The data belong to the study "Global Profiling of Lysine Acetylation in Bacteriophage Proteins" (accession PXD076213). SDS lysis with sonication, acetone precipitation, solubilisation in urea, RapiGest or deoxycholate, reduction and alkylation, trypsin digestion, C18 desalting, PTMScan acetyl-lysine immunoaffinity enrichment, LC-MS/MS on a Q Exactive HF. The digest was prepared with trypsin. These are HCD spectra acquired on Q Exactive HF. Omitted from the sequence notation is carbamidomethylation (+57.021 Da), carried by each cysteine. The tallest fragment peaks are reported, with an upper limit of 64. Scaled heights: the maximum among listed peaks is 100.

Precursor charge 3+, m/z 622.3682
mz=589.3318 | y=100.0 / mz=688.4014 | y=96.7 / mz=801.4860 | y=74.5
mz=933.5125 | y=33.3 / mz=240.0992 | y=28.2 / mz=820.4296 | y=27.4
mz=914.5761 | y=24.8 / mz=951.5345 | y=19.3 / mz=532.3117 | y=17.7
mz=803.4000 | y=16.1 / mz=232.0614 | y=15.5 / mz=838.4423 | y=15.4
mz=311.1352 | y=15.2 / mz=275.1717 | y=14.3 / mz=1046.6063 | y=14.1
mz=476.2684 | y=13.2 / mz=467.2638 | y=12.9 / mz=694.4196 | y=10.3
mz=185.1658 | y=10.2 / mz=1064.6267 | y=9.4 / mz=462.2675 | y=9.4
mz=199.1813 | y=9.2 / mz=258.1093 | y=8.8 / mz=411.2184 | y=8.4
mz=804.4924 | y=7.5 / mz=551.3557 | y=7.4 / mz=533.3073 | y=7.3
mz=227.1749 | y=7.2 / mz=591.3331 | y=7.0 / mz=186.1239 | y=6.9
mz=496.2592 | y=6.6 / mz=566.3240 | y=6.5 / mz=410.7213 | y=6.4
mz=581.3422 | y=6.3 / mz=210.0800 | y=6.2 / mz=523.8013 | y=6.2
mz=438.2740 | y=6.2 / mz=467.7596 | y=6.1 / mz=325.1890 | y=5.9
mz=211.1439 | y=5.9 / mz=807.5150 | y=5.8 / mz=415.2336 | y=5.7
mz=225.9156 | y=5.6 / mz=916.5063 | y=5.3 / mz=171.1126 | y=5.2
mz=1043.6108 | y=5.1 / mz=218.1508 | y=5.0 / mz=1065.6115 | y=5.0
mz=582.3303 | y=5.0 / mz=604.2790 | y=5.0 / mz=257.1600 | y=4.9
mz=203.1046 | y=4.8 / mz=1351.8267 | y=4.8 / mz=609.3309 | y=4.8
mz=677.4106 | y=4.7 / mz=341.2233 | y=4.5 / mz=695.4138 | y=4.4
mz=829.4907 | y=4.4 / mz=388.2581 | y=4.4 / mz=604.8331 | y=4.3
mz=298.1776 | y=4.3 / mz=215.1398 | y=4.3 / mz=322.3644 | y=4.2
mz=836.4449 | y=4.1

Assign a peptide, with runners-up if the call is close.
EQAGKPLNILIVGGSLGAK (0.99)

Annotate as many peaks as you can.
- 171.1126: internal LG
- 186.1239: internal GK
- 199.1813: internal IL-CO
- 211.1439: internal PL
- 218.1508: y2
- 227.1749: internal IL
- 240.0992: b2-H2O
- 257.1600: y3-H2O
- 258.1093: b2
- 275.1717: y3
- 311.1352: b3-H2O
- 325.1890: internal PLN
- 388.2581: y4
- 410.7213: b8-H2O^2+
- 411.2184: b8-NH3^2+
- 438.2740: internal PLNI
- 467.2638: b9-H2O^2+
- 467.7596: b9-NH3^2+
- 476.2684: b9^2+
- 496.2592: b5-H2O
- 523.8013: b10-H2O^2+
- 532.3117: y6
- 551.3557: internal PLNIL
- 589.3318: y7
- 688.4014: y8
- 801.4860: y9
- 804.4924: y17^2+
- 820.4296: b8-H2O
- 838.4423: b8
- 914.5761: y10
- 933.5125: b9-H2O
- 951.5345: b9
- 1046.6063: b10-H2O
- 1064.6267: b10
- 1351.8267: y14

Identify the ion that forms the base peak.
For m/z 589.3318, the assignment is y7: the last 7 residues (GGSLGAK), charge 1+.

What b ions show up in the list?
b2, b8, b9 and b10.